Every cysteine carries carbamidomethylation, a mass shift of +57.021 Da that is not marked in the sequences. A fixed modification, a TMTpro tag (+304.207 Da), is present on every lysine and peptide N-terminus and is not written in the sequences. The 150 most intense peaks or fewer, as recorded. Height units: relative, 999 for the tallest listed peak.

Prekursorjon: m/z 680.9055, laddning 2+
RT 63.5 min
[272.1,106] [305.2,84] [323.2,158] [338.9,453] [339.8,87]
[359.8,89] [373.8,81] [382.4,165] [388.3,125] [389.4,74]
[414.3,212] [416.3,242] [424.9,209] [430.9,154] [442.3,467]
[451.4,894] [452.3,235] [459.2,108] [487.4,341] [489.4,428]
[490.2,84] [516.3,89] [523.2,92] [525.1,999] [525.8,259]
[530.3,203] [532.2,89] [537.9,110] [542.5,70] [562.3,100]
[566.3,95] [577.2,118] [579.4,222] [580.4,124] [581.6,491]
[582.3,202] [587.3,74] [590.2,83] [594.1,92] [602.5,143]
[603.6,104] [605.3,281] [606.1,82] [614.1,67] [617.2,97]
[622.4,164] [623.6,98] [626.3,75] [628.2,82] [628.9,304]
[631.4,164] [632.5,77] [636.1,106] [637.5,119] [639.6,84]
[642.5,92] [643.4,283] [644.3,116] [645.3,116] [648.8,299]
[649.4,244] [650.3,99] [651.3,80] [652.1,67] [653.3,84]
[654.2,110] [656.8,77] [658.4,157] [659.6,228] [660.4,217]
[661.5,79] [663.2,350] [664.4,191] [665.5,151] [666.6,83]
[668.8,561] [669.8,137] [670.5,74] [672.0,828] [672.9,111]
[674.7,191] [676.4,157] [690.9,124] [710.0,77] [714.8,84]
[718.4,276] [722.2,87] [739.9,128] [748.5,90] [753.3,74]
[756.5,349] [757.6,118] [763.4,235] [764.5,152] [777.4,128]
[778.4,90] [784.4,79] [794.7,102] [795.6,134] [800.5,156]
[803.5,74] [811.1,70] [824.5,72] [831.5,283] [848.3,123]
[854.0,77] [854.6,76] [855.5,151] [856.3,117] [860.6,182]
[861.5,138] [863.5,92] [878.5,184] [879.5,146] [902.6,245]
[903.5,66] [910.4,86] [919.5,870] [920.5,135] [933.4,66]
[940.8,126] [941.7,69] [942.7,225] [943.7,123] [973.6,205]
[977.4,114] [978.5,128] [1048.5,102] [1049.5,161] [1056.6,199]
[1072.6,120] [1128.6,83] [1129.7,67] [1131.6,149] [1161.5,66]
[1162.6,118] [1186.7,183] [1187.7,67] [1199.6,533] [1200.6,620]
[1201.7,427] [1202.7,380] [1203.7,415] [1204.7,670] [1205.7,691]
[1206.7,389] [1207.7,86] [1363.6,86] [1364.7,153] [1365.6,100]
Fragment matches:
y3: 388.3
y4: 459.2
y5: 530.3
y6: 643.4
y7: 756.5
y8: 919.5
b1: 442.3
b2: 605.3
b3: 718.4
b4: 831.5
b5: 902.6
b6: 973.6
b6^2: 487.4
b7: 1072.6
b8: 1186.7
y2-17: 272.1
y6-17: 626.3
b2-18: 587.3
a1: 414.3
a4: 803.5
prec-18^2: 672.0
y6 M+1: 644.3
y7 M+1: 757.6
b5 M+1: 903.5
y8 M+1: 920.5
b8 M+1: 1187.7
Matches:
1) HYLLAAVNR 0.99
Modified residues: only the fixed ones | Elemental formula: C56[13C]7H102N16[15N]2O15 | Matched intensity: 22% | Bonds covered: 8 of 8 | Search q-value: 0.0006 | Source protein: Tetratricopeptide repeat protein 9C (Ttc9c, Q6P5P3) | Location: 129-137 | Measured neutral mass: 1359.796 Da

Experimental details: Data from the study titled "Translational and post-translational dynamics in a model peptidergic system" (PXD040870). Species sampled: Rattus norvegicus. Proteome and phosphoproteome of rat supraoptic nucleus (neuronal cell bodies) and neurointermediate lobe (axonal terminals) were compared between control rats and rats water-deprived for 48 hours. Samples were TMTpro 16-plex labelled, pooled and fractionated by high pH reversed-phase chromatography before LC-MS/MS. The sample: strain: Sprague Dawley; material: supraoptic nucleus (neuronal cell bodies); group: treatments mixed within TMT plex: control and 48 h water deprivation; fraction: 13. Digested with trypsin. Instrument = Orbitrap Fusion Lumos; fragmentation = CID. Expect fragment mass errors of up to 0.5 m/z.